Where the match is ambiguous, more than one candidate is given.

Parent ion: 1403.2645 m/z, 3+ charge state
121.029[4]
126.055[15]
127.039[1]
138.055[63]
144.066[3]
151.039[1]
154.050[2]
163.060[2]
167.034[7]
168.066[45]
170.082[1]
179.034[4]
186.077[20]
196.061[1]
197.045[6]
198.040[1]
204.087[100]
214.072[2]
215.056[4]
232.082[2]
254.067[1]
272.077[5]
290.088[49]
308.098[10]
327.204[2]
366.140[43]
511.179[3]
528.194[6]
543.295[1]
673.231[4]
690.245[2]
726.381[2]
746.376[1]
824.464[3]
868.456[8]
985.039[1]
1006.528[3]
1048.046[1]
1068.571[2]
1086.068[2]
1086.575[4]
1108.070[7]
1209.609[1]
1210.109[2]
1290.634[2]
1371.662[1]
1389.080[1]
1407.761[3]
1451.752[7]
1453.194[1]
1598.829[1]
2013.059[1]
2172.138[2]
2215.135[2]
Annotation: 868.456: y8, 1068.571: y10, 1451.752: y14, 726.381: y14^2, 1598.829: y15, 327.204: b3, 543.295: b5-18, 138.055: HexNAc fragment, 144.066: HexNAc fragment, 168.066: HexNAc-2H2O, 186.077: HexNAc-H2O, 204.087: HexNAc, 290.088: NeuGc-H2O, 308.098: NeuGc, 366.140: HexHexNAc, 528.194: Hex2HexNAc, 1006.528: Y0^2, 1108.070: Y1^2, 1209.609: Y2^2, 1290.634: Y3^2, 1371.662: Y4^2, 2215.135: Y1, 1210.109: Y2^2 isotope
Best hit: VN(HexNAc3Hex6NeuGc2)LSFPSAQSLPASDTHLK 0.90
Modifications: an N-glycan of composition HexNAc3Hex6NeuGc2 on N2
Elemental formula: C171H275N29O92
Bond coverage: 5 of 18
Protein's organism: Mus musculus

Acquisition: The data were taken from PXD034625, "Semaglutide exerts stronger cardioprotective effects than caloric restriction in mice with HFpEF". Source organism: Mus musculus. Proteins from plasma digested with trypsin, peptides fractionated offline (Dionex Ultimate 3000), separated by Easy-nLC 1200 and measured on Orbitrap Exploris 480 or Q Exactive HF; DDA library runs, DIA for samples. Sample details: material: blood plasma. Protease for the digest: trypsin. Dissociation method: HCD.